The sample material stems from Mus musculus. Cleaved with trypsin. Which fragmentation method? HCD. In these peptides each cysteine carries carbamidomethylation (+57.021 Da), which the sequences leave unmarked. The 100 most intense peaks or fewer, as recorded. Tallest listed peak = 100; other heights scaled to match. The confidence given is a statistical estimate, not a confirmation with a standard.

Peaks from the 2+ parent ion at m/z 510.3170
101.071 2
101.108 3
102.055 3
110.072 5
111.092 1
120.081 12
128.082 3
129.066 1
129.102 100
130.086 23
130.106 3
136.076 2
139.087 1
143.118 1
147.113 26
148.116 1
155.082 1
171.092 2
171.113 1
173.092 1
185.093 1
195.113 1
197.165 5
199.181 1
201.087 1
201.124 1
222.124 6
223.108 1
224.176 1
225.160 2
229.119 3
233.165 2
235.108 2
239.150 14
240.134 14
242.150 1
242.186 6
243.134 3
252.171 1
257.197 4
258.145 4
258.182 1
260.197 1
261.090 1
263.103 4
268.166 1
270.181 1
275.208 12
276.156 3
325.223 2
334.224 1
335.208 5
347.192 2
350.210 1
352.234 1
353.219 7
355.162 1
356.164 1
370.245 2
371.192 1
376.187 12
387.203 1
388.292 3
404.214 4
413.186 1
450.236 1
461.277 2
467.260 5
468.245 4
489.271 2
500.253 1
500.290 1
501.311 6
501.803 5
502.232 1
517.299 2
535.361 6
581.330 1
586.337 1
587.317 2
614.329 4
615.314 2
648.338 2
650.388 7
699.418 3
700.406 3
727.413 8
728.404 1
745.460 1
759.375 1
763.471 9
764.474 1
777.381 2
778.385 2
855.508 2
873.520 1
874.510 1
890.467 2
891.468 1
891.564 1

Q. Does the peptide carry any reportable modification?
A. No reportable modification.

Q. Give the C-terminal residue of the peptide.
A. K = lysine.

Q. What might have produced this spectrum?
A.
#1 QKLDFLKK (confidence 99%)

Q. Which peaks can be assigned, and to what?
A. 129.10 y1-18 | 147.11 y1 | 130.09 y1-17 | 240.13 b2-17 | 239.15 b2-18 | 275.21 y2 | 376.19 internal LDF | 120.08 F immonium | 763.47 y6 | 727.41 b6-18 | 353.22 b3-17 | 650.39 y5 | 535.36 y4 | 242.19 internal KL | 501.31 p-18^2 | 467.26 b4-18 | 501.80 p-17^2 | 614.33 b5-18 | 468.25 b4-17 | 263.10 internal DF | 257.20 y2-18 | 388.29 y3 | 130.11 y1-18 13C | 229.12 internal LD | 101.11 K immonium | 101.07 a1 | 615.31 b5-17 | 235.11 internal DF-28 | 370.25 b3 | 489.27 internal LDFL | 855.51 b7-18 | 258.18 y2-17 | 728.40 b6-17 | 352.23 b3-18 | 201.12 internal LD-28 | 148.12 y1 13C | 873.52 b7 | 891.56 y7 | 764.47 y6 13C | 745.46 y6-18

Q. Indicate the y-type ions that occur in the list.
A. y1, y2, y3, y4, y5, y6 and y7.